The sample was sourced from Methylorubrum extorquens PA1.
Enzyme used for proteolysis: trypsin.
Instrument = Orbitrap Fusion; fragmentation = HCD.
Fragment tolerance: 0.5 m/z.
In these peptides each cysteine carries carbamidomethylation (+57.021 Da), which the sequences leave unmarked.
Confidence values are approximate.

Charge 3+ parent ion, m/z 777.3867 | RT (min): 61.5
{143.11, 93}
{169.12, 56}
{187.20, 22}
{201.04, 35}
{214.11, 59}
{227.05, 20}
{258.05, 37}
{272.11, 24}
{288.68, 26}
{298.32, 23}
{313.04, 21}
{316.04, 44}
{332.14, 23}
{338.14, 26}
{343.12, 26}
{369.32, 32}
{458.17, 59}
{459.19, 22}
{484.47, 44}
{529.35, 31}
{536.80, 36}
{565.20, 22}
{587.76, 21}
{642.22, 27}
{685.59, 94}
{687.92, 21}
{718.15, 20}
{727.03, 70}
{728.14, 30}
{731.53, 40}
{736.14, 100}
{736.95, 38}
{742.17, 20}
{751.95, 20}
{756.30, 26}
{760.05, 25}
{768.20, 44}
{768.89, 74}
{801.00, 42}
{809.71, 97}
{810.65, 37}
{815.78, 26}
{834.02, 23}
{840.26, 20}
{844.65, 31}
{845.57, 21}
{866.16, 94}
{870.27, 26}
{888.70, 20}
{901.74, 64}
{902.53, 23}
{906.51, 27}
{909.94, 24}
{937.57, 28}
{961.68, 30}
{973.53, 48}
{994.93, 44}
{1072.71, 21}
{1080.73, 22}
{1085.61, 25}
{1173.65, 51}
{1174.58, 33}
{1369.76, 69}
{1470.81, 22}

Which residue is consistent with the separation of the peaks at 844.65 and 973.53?
Taking the difference yields 128.88, in agreement with glutamate (E), residue mass 129.04.

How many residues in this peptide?
Length: 21 residues.

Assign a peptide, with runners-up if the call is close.
1. AAAEDAALM(ox)TPVTVELQQHYR, confident

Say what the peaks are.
{"b2": 143.11, "b3": 214.11, "y2": 338.14, "b4": 343.12, "b5": 458.17, "b5 13C": 459.19, "b6": 529.35, "y8++": 536.80, "y11++": 685.59, "y5": 731.53, "y12++": 736.14, "y13++": 809.71, "y6": 844.65, "y6 13C": 845.57, "y14++": 866.16, "y15++": 901.74, "y7": 973.53, "y17++": 994.93, "y8": 1072.71, "y19-H2O++": 1085.61, "y9": 1173.65, "y9 13C": 1174.58, "y11": 1369.76, "y12": 1470.81}

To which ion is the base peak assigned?
mz=736.14; ion=y12++; description=the last 12 residues (TPVTVELQQHYR), charge 2+

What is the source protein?
Alpha/beta hydrolase (KEC54_00270, A0AAX3WH99), residues 243 to 263.

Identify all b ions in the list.
b2, b3, b4, b5 and b6.

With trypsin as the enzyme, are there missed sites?
No missed sites.